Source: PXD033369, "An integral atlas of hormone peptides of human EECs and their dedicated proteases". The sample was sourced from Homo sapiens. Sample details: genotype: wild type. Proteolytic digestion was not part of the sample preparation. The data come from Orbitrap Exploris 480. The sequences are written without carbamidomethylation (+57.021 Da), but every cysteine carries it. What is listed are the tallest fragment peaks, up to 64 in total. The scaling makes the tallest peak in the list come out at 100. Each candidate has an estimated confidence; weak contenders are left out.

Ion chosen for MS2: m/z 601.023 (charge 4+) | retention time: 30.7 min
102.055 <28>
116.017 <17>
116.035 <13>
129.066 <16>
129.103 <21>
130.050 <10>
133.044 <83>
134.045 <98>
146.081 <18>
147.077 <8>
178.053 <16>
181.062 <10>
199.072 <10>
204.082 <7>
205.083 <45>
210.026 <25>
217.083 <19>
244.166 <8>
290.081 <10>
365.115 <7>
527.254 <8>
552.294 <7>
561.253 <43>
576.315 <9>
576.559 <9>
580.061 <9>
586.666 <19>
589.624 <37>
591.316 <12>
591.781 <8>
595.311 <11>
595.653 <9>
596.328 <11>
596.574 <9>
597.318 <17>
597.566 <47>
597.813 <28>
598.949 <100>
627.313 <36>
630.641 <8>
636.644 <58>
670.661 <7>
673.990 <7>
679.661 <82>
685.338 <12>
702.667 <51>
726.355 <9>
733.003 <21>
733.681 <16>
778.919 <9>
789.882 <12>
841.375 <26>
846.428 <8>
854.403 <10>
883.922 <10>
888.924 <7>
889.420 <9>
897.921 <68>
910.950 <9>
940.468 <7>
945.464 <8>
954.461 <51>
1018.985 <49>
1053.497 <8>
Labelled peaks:
134.05  y(1) +D
205.08  y(2) +A
365.12  y(3) +C
217.08  b(2) +TD
841.38  b(14)++
561.25  b(14)+++
897.92  b(15)++ +L
598.95  b(15)+++
954.46  b(16)++ +L
636.64  b(16)+++
1018.99  b(17)++ +E
679.66  b(17)+++
733.00  b(18)+++ +C
116.04  y(1)-H2O
199.07  b(2)-H2O
945.46  b(16)-H2O++
290.08  EC internal
102.06  imm E
133.04  imm C(cam)
What it could be:
- TDLTKVHKECCHGDLLECAD (90%)
Chemical formula: C97H157N29O36S3
Backbone bonds with an ion: 7 of 19
From protein: Albumin (ALB, P02769)
Position in protein: 259-278
Protein's organism: Bos taurus
Observed mass: 2400.063 Da
Stretches of unproven order: T1-D2, L3-D14